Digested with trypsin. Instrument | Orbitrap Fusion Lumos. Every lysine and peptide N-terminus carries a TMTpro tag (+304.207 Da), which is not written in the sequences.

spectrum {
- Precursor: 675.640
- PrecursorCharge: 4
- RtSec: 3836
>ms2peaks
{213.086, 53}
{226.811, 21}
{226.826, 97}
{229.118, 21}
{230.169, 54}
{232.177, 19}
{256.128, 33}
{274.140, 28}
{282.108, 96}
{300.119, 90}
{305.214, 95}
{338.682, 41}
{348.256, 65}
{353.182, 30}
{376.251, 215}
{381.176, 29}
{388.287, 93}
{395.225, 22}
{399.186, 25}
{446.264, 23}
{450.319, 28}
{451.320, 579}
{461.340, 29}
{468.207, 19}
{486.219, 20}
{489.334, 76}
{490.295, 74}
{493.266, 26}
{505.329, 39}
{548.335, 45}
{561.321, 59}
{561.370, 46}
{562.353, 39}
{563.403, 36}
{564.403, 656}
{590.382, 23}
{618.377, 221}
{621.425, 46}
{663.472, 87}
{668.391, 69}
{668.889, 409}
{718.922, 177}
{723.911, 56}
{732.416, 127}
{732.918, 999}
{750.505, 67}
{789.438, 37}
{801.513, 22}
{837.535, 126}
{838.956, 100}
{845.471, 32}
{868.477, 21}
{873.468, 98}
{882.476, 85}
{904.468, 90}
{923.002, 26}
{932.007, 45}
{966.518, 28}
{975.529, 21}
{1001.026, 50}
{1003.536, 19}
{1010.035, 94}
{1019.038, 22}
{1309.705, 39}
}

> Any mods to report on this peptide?
No modification to report.

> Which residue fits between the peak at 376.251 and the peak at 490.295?
The two peaks differ by 114.044; this matches asparagine (N), residue mass 114.043.

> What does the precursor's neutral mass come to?
The m/z less the proton mass (1.00728), all multiplied by 4, is 2698.531 Da.

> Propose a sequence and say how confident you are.
ANADLDKQPDSVSSVLK (confident)

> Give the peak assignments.
internal PD	213.086
internal DL	229.118
internal SVS-H2O	256.128
internal SVS	274.140
internal PDS-H2O	282.108
internal PDS	300.119
whole tag	305.214
a1	348.256
b1	376.251
internal PDSV	399.186
y1	451.320
internal PDSVS	486.219
b2	490.295
internal DK	548.335
internal KQ	561.370
y2	564.403
y3	663.472
b7++	668.889
b8-H2O++	723.911
b8++	732.918
y4	750.505
b5	789.438
y5	837.535
b10++	838.956
b11-H2O++	873.468
b11++	882.476
b6	904.468
b12-H2O++	923.002
b12++	932.007
b13-H2O++	966.518
b13++	975.529
b14-H2O++	1010.035
b14++	1019.038